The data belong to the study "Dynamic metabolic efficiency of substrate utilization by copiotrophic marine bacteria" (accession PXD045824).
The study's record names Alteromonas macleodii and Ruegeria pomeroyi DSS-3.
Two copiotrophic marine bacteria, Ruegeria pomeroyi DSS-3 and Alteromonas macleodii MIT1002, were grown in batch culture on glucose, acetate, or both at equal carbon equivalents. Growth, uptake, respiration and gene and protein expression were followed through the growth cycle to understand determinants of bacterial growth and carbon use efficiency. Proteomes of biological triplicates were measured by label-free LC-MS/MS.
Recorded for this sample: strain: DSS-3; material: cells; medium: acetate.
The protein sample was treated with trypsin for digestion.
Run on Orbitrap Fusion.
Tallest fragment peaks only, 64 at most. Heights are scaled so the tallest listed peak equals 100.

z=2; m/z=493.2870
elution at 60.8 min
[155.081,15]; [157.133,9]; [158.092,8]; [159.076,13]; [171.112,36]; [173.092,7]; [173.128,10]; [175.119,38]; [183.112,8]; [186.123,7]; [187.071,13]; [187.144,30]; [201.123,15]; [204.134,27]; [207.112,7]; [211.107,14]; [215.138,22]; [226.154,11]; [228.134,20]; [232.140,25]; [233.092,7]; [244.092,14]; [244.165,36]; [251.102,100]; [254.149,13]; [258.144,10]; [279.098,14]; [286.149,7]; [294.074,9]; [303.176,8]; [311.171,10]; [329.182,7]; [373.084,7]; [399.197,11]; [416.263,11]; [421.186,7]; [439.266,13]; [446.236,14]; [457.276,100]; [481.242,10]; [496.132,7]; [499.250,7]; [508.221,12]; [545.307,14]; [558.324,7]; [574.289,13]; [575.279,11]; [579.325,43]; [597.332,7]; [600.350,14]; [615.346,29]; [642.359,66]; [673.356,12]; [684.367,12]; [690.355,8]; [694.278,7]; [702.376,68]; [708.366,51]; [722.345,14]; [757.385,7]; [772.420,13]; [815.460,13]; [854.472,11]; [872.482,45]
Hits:
1. IGLSGTPGVGK - 0.99
Molecular formula: C43H76N12O14
Error: -1.0 ppm
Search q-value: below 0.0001
Observed mass: 984.559 Da
Order taken from the database: P7-V9, G10-K11
Assignments: b2 at 171.112, y2-H2O at 186.123, y2 at 204.134, int. PGV at 254.149, int. GLS at 258.144, int. PGVG at 311.171, y5 at 457.276, y6 at 558.324, y7-H2O at 597.332, y7 at 615.346, y8-H2O at 684.367, y8 at 702.376, y9 at 815.460, y10-H2O at 854.472, y10 at 872.482